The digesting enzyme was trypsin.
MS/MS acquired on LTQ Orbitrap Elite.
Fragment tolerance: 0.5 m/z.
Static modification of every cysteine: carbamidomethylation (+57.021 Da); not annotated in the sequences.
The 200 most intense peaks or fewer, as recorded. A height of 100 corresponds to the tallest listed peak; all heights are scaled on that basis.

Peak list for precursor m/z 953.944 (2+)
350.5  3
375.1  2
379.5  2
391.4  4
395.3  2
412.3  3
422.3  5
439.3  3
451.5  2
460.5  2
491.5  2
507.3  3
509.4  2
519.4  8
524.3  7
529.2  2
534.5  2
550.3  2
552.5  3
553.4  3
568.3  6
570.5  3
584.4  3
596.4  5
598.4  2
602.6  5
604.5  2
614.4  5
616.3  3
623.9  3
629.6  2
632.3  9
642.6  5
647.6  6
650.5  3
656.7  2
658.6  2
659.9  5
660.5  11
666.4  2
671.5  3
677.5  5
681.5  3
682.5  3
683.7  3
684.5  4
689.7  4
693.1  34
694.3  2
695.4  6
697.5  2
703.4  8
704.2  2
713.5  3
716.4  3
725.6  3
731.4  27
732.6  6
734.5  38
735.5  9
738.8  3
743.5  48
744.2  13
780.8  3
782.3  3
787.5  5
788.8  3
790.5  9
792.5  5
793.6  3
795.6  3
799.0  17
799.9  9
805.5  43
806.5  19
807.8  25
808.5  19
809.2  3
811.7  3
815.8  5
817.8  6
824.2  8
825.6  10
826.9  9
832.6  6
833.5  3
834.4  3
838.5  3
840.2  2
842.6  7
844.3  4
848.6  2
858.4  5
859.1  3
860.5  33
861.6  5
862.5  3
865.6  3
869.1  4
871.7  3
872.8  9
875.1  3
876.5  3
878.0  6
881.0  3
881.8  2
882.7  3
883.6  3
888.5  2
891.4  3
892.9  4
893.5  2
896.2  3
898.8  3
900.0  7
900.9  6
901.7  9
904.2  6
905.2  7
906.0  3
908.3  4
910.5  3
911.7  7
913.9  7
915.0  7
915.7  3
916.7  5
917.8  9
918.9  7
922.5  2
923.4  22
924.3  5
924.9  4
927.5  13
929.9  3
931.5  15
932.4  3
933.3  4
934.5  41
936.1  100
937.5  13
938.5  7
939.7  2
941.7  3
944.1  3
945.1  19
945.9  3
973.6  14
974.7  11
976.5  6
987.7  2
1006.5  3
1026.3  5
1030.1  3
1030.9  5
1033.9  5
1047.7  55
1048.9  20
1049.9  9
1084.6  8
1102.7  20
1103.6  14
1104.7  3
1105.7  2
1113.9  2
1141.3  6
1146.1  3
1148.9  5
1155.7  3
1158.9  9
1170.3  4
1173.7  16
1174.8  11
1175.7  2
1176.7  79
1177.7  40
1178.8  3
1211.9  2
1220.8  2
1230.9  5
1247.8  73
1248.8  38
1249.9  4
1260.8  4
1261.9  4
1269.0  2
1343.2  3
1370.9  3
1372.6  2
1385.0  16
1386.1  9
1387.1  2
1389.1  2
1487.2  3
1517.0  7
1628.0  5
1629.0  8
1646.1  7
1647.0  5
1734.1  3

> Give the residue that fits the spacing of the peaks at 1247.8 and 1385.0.
The gap is 137.2, which matches histidine (H), residue mass 137.1.

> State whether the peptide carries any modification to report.
The answer is no.

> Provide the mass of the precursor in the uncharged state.
1905.873 Da, which is the difference m/z − 1.00728 multiplied by 2.

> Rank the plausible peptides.
YEETHAELEASQKESR
Probability: 99%

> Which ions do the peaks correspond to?
391.4,y3
422.3,b3
519.4,y4
632.3,a5
660.5,b5
693.1,y12++
703.4,a6
713.5,b6-H2O
731.4,b6
732.6,b6 iso1
734.5,y6
735.5,y6 iso1
743.5,y13++
787.5,y7-H2O
799.0,y14-H2O++
805.5,y7
806.5,y7 iso1
860.5,b7
861.6,b7 iso1
872.8,y15++
934.5,y8
945.1,p-H2O++
973.6,b8
974.7,b8 iso1
1047.7,y9
1048.9,y9 iso1
1084.6,b9-H2O
1102.7,b9
1103.6,b9 iso1
1173.7,b10
1174.8,b10 iso1
1176.7,y10
1177.7,y10 iso1
1247.8,y11
1248.8,y11 iso1
1385.0,y12
1386.1,y12 iso1

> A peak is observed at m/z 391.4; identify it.
The peak at m/z 391.4 comes from y3, that is, the last 3 residues (ESR), charge 1+.

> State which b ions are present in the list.
b3, b5, b6, b7, b8, b9 and b10.

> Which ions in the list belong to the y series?
y3, y4, y6, y7, y8, y9, y10, y11, y12, y13 and y15.

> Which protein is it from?
Myosin-1 (Myh1, Q5SX40), residues 1467 to 1482.